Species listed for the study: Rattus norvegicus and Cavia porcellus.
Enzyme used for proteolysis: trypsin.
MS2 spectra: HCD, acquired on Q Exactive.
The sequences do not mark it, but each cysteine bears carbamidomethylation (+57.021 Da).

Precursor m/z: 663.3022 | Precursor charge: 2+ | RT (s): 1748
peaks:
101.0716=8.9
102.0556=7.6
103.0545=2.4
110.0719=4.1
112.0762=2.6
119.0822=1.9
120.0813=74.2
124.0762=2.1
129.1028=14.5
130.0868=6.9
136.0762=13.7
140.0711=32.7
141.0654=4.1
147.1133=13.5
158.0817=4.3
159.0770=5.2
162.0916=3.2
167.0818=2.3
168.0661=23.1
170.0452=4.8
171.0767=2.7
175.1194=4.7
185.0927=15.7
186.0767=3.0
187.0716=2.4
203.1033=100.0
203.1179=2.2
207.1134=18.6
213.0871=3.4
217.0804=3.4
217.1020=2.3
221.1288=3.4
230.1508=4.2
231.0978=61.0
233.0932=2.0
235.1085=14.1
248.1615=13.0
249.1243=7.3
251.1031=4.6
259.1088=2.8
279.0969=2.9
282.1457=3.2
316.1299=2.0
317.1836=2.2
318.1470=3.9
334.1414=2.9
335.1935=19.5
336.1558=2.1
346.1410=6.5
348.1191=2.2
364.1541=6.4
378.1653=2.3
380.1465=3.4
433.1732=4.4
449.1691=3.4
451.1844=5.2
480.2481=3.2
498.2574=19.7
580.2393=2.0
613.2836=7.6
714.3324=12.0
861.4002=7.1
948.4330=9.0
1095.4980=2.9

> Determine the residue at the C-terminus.
Lysine, K.

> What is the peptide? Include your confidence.
TEFSFTDYSTK (secure, 99%)

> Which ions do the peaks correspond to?
a2 = 203.1033; imm F = 120.0813; b2 = 231.0978; y4 = 498.2574; y3 = 335.1935; internal FS-28 = 207.1134; y1-18 = 129.1028; internal FS = 235.1085; imm Y = 136.0762; y1 = 147.1133; y2 = 248.1615; y6 = 714.3324; y8 = 948.4330; imm E = 102.0556; y5 = 613.2836; internal FT = 249.1243; y7 = 861.4002; y1-17 = 130.0868; internal EFS-18 = 346.1410; internal EFS = 364.1541; internal SFTD = 451.1844; internal YS = 251.1031; y2-18 = 230.1508; internal SFT-18 = 318.1470; internal FT-28 = 221.1288; internal TD = 217.0804; internal TDY = 380.1465; b2-18 = 213.0871; y4-18 = 480.2481; y9 = 1095.4980; internal DY = 279.0969; b3 = 378.1653; y3-18 = 317.1836; internal SFT = 336.1558; internal YS-18 = 233.0932

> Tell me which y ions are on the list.
y1, y2, y3, y4, y5, y6, y7, y8 and y9.